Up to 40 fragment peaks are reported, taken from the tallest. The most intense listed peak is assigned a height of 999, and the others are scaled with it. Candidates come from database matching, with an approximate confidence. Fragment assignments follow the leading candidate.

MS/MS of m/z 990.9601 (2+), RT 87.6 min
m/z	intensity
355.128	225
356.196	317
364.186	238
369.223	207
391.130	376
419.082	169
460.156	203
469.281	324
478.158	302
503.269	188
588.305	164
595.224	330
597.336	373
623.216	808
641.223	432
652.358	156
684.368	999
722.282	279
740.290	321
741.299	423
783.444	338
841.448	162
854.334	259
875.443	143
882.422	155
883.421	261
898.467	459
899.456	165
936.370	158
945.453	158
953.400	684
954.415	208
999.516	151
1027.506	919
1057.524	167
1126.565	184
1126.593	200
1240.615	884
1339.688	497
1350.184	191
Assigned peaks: 882.422 (y7-NH3+), 899.456 (y7+), 954.415 (b8+), 1027.506 (y8+)
Peptide: HVM[Oxidation]QQGEQQQIPDPC[Propionamide]R [weak]
Measured neutral mass: 1979.906 Da

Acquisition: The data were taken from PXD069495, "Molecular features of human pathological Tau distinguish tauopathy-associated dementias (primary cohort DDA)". Source species: Homo sapiens. Sample conditions: material: cerebral cortex; clinical group: Alzheimer disease; extract: sarkosyl-insoluble fraction. Proteolysis: trypsin. MS/MS acquired on timsTOF Pro.